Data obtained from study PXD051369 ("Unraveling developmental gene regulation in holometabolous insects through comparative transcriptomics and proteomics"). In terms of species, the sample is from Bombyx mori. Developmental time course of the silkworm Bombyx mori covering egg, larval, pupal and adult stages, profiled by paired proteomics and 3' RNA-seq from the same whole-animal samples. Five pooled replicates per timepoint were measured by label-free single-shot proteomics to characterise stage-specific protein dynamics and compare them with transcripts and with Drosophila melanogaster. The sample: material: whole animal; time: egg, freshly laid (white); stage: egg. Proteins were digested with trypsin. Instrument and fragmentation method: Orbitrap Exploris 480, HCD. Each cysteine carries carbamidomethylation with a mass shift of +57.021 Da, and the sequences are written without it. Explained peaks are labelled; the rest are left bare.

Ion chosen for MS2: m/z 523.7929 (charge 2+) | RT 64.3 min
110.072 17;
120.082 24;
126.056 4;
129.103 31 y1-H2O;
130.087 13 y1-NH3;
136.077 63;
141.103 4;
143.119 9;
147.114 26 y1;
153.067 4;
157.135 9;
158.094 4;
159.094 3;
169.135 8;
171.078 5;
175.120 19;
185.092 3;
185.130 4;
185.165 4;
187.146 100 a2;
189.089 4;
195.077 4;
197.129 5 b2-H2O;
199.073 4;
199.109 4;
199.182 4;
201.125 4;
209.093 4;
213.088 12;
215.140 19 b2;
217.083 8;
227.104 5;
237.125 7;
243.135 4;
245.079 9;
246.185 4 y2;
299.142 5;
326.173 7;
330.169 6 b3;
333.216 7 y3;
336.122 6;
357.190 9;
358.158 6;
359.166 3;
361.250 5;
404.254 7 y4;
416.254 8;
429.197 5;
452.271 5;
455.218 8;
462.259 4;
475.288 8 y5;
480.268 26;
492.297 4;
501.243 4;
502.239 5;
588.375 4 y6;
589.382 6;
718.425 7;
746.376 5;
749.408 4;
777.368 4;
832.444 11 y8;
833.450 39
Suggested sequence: TLDEIAASVK
How sure: 0.99
Mass error: +5.4 ppm | Intensity explained: 36% | Bond coverage: 8 of 9 | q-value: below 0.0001 | From protein: Cysteine--tRNA ligase, cytoplasmic (A0A8R1WHT1) | Residues: 147-156 | Species: Bombyx mori